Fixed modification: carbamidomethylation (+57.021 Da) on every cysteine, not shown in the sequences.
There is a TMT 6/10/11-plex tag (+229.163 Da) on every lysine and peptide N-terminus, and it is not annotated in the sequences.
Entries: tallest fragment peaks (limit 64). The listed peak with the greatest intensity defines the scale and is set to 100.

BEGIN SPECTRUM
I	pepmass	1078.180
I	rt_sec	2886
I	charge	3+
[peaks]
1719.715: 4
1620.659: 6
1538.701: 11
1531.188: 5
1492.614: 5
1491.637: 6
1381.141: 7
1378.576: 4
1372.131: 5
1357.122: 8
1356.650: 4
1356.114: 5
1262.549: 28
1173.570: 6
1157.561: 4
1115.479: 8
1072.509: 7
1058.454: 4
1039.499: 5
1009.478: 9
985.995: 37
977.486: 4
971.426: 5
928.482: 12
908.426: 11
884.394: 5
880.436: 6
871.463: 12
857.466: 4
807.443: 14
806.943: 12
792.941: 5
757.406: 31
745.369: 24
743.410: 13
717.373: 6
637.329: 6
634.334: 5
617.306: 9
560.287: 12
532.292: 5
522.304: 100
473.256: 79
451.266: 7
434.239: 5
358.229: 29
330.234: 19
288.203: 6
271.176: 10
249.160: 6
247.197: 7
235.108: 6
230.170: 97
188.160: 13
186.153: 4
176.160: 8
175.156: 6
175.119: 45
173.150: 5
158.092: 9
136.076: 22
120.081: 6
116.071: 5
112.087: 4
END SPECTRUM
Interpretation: QDSGQYTFKVENDFGSSSCDAYLR (99%)
PTMs: only the fixed ones; Elemental formula: C134[13C]8H212N34[15N]2O48S; Backbone bonds with an ion: 21 of 23; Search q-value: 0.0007; Source protein: Titin (Ttn, A2ASS6); Location: 6094-6117; Residues the ladder does not order: F8-K9, S18-C19
Assigned peaks:
y1	175.119
y2	288.203
y3	451.266
y4	522.304
y5	637.329
y7	884.394
y8	971.426
y9	1058.454
y10	1115.479
y11	1262.549
y14	1620.659
y15	1719.715
b1	358.229
b2	473.256
b3	560.287
b4	617.306
b5	745.369
b6	908.426
b7	1009.478
b9^2	757.406
b10^2	806.943
b11^2	871.463
b12^2	928.482
b13^2	985.995
b20^2	1356.114
y1-NH3	158.092
y2-NH3	271.176
y3-NH3	434.239
y22-NH3^2	1372.131
b13-NH3^2	977.486
a1	330.234
a3	532.292
a5	717.373
a6	880.436
precursor-NH3^3	1072.509
int. AY	235.108
imm. R-NH3	112.087
imm. F	120.081
imm. Y	136.076
tag ion	230.170
b10^2 iso1	807.443

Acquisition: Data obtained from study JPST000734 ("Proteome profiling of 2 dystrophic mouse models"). Sample species: Mus musculus. Conditions of this sample: strain: C57BL/6 background; material: tibialis anterior muscle; health: mixed: healthy and Duchenne muscular dystrophy models; time: 16 weeks of age; multiplexed genotypes: wild type, mdx, mdx52 (3 mice each); fraction: IEF fraction 25. Proteins were proteolysed with trypsin. Spectra from Q Exactive, fragmentation method HCD.